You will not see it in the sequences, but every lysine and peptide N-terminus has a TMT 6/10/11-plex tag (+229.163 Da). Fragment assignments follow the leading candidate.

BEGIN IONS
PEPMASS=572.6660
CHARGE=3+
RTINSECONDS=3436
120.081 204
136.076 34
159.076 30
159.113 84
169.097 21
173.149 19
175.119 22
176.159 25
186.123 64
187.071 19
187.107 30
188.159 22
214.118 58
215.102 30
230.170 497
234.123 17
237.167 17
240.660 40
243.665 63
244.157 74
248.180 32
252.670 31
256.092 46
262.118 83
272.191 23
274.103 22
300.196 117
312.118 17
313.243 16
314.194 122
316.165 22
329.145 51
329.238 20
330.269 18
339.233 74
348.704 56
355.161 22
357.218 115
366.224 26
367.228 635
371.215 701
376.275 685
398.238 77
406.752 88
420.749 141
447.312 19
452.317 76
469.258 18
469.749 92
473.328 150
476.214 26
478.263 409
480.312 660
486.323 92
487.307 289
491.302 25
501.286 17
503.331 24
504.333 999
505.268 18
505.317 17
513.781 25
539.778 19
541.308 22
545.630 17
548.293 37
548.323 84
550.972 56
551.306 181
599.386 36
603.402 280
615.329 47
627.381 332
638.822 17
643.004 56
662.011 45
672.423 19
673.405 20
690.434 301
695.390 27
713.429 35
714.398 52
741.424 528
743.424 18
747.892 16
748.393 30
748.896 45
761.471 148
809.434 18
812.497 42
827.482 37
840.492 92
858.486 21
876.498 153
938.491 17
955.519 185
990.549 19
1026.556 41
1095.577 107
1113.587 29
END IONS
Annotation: 376.275 y1 +K, 504.333 y2 +Q, 252.670 y2 2+, 603.402 y3 +V, 690.434 y4 +S, 761.471 y5 +A, 876.498 y6 +D, 367.228 b1 +H, 480.312 b2 +I, 240.660 b2 2+, 627.381 b3 +F, 314.194 b3 2+, 741.424 b4 +N, 371.215 b4 2+, 840.492 b5 +V, 420.749 b5 2+, 955.519 b6 +D, 478.263 b6 2+, 1026.556 b7 +A, 513.781 b7 2+, 1113.587 b8 +S, 486.323 y2-H2O, 487.307 y2-NH3, 244.157 y2-NH3 2+, 672.423 y4-H2O, 673.405 y4-NH3, 858.486 y6-H2O, 938.491 b6-NH3, 469.258 b6-H2O 2+, 469.749 b6-NH3 2+, 505.268 b7-NH3 2+, 1095.577 b8-H2O, 548.293 b8-H2O 2+, 339.233 a1, 452.317 a2, 599.386 a3, 713.429 a4, 812.497 a5, 159.076 int AS, 159.113 int SV-CO, 169.097 int SV-H2O, 186.123 int NV-CO, 187.071 int DA, 187.107 int SV, 214.118 int NV, 215.102 int VD, 234.123 int FN-CO, 256.092 int DAS-H2O, 262.118 int FN, 274.103 int DAS, 329.145 int NVD, 476.214 int FNVD, 120.081 Imm-F, 230.170 tag ion
Proposed peptide: HIFNVDASVQK - 99%
Modifications: only the fixed ones
Formula: C72[13C]8H128N18[15N]2O21
Mass error: -0.6 ppm
Intensity explained: 82%
Cleavages seen: 10 of 10
Source protein: Exocyst complex component 3 (Sec6, Q9V8K2)
Position in protein: 120-130
Neutral mass: 1714.976 Da

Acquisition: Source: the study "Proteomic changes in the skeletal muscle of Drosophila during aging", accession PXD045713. The biological material was derived from Drosophila melanogaster. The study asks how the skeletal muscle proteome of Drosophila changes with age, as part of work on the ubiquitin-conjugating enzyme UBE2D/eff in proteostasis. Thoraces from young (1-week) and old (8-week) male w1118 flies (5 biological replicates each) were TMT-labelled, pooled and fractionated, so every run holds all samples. Recorded for this sample: run type: fraction series; strain: w1118; material: thorax (skeletal muscle), male; mixed conditions: age 1 week and 8 weeks; fraction: 2. Protein digestion was performed with trypsin. Mass spectrometer: Orbitrap Fusion. Fragmentation method: HCD.